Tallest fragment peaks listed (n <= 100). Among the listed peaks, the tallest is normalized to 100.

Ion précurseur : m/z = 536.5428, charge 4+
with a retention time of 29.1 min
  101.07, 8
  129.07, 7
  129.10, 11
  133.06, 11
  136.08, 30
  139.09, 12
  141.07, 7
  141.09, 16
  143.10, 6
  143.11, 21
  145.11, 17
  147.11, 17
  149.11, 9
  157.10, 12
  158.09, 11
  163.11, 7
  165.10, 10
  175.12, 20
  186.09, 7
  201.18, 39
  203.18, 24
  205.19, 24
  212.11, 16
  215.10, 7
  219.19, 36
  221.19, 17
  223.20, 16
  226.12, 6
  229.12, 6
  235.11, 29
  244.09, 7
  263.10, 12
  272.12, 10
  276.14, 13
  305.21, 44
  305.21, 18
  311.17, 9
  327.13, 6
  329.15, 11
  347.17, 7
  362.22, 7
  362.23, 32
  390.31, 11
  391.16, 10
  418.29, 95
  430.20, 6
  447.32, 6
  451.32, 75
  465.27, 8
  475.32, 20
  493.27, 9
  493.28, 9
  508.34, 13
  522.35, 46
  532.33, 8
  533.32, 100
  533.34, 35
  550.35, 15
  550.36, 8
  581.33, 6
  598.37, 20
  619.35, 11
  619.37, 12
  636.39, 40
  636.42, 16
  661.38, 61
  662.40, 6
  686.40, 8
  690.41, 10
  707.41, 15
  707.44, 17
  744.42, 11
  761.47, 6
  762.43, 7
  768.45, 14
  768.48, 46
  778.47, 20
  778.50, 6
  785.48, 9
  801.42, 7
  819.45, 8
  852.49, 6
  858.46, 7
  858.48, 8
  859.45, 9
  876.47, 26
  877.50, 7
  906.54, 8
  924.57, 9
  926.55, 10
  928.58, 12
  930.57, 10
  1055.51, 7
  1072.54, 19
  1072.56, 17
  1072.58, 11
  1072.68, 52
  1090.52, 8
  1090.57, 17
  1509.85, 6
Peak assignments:
b(2)	533.32
b(1)	418.29
y(1)	451.32
b(3)	661.38
y(2)	522.35
y(3)	636.39
b(6)	876.47
y(5)	778.47
tag ion	305.21
b(8)	1090.57
b(8)-H2O	1072.56
y(4)	707.44
y(3)-NH3	619.37
a(1)	390.31
b(4)-H2O	744.42
internal GGVD	329.15
internal GVD	272.12
y(4)-NH3	690.41
b(6)-NH3	859.45
Imm-Q	101.07
b(5)	819.45
y(6)	906.54
b(4)	762.43
b(6)-H2O	858.46
internal FQA	347.17
Call: [iTRAQ8plex]-LDQTGGVDFQAANAK[iTRAQ8plex]
How sure: 0.99
Modifications: an iTRAQ 8-plex tag on the N-terminus and an iTRAQ 8-plex tag on K15
Formula: C79[13C]14H151N25[15N]2O30
Calculated monoisotopic mass: 2142.1531 Da
Cleavages seen: 13 of 14
Source protein: Titin (TTN, A0ABI8A553)
Neutral mass: 2142.142 Da
Order not fixed by the main ion series: V7-D8

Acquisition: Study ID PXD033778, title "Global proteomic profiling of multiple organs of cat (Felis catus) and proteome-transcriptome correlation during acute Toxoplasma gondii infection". Species sampled: Felis catus. Sample details: time: 7 days post-infection. The peptides result from digestion with trypsin. These spectra were measured on TripleTOF 5600.